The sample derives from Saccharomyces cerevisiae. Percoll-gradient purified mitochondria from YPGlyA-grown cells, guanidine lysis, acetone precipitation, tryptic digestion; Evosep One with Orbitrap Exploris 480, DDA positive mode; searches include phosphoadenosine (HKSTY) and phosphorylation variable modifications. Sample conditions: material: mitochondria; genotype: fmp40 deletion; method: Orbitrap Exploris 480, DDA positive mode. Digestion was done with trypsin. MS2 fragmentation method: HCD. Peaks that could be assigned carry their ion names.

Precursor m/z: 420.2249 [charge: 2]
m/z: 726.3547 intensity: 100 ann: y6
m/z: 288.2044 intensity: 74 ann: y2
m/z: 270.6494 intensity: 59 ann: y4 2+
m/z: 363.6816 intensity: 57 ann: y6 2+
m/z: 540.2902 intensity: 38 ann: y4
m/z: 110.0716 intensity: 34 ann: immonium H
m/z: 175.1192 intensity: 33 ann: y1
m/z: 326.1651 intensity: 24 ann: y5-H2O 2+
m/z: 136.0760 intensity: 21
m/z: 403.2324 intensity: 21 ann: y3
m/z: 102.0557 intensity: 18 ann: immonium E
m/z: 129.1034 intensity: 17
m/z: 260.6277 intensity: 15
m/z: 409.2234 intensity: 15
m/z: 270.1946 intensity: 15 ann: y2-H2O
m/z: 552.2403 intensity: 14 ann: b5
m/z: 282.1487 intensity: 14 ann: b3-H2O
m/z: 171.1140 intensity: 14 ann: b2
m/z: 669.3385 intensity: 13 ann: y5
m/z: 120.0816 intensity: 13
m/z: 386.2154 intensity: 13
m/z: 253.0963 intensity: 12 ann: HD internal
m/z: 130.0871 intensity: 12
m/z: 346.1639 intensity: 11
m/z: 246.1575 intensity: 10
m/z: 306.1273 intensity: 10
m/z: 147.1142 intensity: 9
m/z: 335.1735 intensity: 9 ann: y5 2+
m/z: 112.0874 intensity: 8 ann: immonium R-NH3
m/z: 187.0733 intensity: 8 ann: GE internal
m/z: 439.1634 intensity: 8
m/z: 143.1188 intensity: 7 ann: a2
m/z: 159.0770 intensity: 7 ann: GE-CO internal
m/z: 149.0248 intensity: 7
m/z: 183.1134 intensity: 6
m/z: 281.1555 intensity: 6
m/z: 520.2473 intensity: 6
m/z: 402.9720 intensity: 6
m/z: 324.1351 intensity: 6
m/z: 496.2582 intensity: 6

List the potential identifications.
IGEHDLR, 99%

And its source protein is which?
Carnitine O-acetyltransferase, mitochondrial (CAT2, P32796), residues 446 to 452.

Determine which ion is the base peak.
The ion observed at m/z 726.3547 is y6. It represents the last 6 residues (GEHDLR), charge 1+.

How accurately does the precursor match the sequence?
Calc. m/z 420.2221, error +6.6 ppm.

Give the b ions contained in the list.
b2 and b5.